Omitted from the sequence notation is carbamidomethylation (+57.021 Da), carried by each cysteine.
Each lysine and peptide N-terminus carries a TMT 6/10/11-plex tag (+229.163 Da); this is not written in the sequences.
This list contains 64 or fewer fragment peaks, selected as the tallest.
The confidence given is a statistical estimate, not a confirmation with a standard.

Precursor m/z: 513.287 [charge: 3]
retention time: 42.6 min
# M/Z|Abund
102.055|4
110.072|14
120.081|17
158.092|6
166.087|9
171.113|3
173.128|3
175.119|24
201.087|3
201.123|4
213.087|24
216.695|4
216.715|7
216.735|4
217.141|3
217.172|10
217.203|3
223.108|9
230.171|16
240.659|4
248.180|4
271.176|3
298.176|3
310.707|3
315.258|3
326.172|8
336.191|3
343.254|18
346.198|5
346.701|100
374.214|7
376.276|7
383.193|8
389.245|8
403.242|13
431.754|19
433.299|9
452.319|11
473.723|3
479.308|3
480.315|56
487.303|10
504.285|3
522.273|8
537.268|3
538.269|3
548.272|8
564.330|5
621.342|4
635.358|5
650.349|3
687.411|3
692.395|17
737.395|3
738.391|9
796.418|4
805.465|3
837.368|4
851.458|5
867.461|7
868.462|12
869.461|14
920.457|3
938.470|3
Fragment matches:
y1 175.119
y3 374.214
y4 487.303
y6 687.411
b2 522.273
b3 635.358
b6 938.470
y1-NH3 158.092
b6-H2O 920.457
immonium E 102.055
intact tag 230.171
Top candidate: YEISESLLAQR (confidence 0.90)
Modifications: only the fixed ones
Chemical formula: C65[13C]4H113N16[15N]O22
Theoretical neutral mass: 1536.8351 Da
Bonds covered: 7 of 10
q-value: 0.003
Stretches of unproven order: Y1-E2, S4-E5, A9-Q10

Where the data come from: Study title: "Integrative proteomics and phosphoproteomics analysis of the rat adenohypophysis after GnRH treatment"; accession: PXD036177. Biological source: Rattus norvegicus. Experimental condition: material: adenohypophysis; multiplexed conditions: negative control and GnRH (gonadorelin) treated. enzyme=trypsin. Peptides were fragmented with HCD and the spectra were recorded on Q Exactive HF.